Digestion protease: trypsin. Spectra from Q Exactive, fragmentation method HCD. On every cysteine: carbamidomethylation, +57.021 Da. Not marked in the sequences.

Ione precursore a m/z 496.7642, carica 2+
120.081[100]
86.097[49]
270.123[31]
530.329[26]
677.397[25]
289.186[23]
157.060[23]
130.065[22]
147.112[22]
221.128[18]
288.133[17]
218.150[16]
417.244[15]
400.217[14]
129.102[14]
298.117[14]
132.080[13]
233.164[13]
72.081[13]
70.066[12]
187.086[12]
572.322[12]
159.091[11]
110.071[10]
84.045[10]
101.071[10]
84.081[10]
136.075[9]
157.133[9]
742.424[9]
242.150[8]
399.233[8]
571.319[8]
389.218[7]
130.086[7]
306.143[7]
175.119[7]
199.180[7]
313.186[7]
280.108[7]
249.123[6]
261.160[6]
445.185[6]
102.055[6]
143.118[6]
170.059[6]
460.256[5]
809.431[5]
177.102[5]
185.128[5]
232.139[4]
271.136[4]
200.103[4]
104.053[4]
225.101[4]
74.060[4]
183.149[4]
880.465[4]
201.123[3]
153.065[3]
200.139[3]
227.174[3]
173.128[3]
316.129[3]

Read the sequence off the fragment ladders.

The precursor has m/z 496.7642 and charge 2+, which gives a neutral mass of 991.514 Da.

The y series goes from the C-terminus, and its starting value is water plus a proton (19.018):
y1 147.112: +128.094 = K
y2 218.150: +71.038 = A
y3 289.186: +71.036 = A
y4 417.244: +128.058 = Q
y5 530.329: +113.085 = L/I
y6 677.397: +147.068 = F
What is left from the last y ion to MH+: 315.12 = a gap that may be E + W (this step gives no order)

What the steps support is [315.12 Da]FLQAAK; they leave the rest open. L stands for leucine or isoleucine, which have the same mass.

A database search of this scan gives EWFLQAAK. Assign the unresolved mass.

315.12 Da is EW, whose residues add up to 315.122.
Peptide mass: 991.513 Da (calculated).

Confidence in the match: confident
Interpreted peaks: [(84.045, "imm E-H2O"), (84.081, "imm K-NH3"), (86.097, "imm L/I"), (101.071, "imm Q"), (102.055, "a1"), (120.081, "imm F"), (129.102, "y1-H2O"), (130.086, "y1-NH3"), (147.112, "y1"), (159.091, "imm W"), (200.103, "int. QA"), (200.139, "y2-H2O"), (201.123, "y2-NH3"), (218.150, "y2"), (233.164, "int. FL-CO"), (242.150, "int. LQ"), (261.160, "int. FL"), (288.133, "a2"), (289.186, "y3"), (298.117, "b2-H2O"), (313.186, "int. LQA"), (316.129, "b2"), (389.218, "int. FLQ"), (399.233, "y4-H2O"), (400.217, "y4-NH3"), (417.244, "y4"), (445.185, "b3-H2O"), (460.256, "int. FLQA"), (530.329, "y5"), (677.397, "y6")]